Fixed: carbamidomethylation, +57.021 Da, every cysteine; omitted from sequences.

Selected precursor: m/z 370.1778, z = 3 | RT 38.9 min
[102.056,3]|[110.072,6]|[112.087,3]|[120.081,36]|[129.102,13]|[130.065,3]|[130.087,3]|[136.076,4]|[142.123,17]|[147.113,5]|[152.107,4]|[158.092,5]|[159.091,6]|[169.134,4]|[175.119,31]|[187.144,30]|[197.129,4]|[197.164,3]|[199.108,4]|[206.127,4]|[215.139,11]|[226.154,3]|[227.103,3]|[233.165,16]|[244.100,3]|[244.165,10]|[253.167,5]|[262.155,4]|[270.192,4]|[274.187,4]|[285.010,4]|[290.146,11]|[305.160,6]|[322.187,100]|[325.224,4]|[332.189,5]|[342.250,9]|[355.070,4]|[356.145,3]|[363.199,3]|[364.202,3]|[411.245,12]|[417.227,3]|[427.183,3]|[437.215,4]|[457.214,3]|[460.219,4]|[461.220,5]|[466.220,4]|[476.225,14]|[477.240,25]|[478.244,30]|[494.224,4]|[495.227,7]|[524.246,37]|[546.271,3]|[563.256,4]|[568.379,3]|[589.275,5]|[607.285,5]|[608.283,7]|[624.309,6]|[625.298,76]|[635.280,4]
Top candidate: LRM(+15.99)ESWDR
Posterior probability: 90%
Chemical formula: C46H73N15O15S | Monoisotopic mass: 1107.5131 Da | Error: -1.4 ppm | Explained intensity: 14% | Backbone bonds with an ion: 6 of 7 | Protein match: NADH dehydrogenase [ubiquinone] 1 beta subcomplex subunit 9 (Ndufb9, Q9CQJ8) | Position in protein: 128-135
Assignments:
[102.056,3] <imm(E)>|[110.072,6] <unassigned>|[112.087,3] <imm(R-NH3)>|[120.081,36] <unassigned>|[129.102,13] <unassigned>|[130.065,3] <unassigned>|[130.087,3] <unassigned>|[136.076,4] <unassigned>|[142.123,17] <unassigned>|[147.113,5] <unassigned>|[152.107,4] <unassigned>|[158.092,5] <y1-NH3>|[159.091,6] <imm(W)>|[169.134,4] <unassigned>|[175.119,31] <y1>|[187.144,30] <unassigned>|[197.129,4] <unassigned>|[197.164,3] <unassigned>|[199.108,4] <unassigned>|[206.127,4] <unassigned>|[215.139,11] <unassigned>|[226.154,3] <unassigned>|[227.103,3] <unassigned>|[233.165,16] <unassigned>|[244.100,3] <unassigned>|[244.165,10] <unassigned>|[253.167,5] <b2-NH3>|[262.155,4] <unassigned>|[270.192,4] <b2>|[274.187,4] <unassigned>|[285.010,4] <unassigned>|[290.146,11] <y2>|[305.160,6] <unassigned>|[322.187,100] <unassigned>|[325.224,4] <unassigned>|[332.189,5] <unassigned>|[342.250,9] <unassigned>|[355.070,4] <unassigned>|[356.145,3] <unassigned>|[363.199,3] <unassigned>|[364.202,3] <unassigned>|[411.245,12] <unassigned>|[417.227,3] <b3>|[427.183,3] <unassigned>|[437.215,4] <unassigned>|[457.214,3] <unassigned>|[460.219,4] <unassigned>|[461.220,5] <unassigned>|[466.220,4] <unassigned>|[476.225,14] <y3>|[477.240,25] <unassigned>|[478.244,30] <unassigned>|[494.224,4] <unassigned>|[495.227,7] <unassigned>|[524.246,37] <unassigned>|[546.271,3] <b4>|[563.256,4] <y4>|[568.379,3] <unassigned>|[589.275,5] <unassigned>|[607.285,5] <unassigned>|[608.283,7] <unassigned>|[624.309,6] <unassigned>|[625.298,76] <unassigned>|[635.280,4] <unassigned>

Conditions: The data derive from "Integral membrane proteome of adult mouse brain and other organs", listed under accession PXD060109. The sample comes from Mus musculus. The sample: genotype: wild type; material: heart; extract: integral membrane fraction (carbonate-extracted); time: adult. The protease used was trypsin.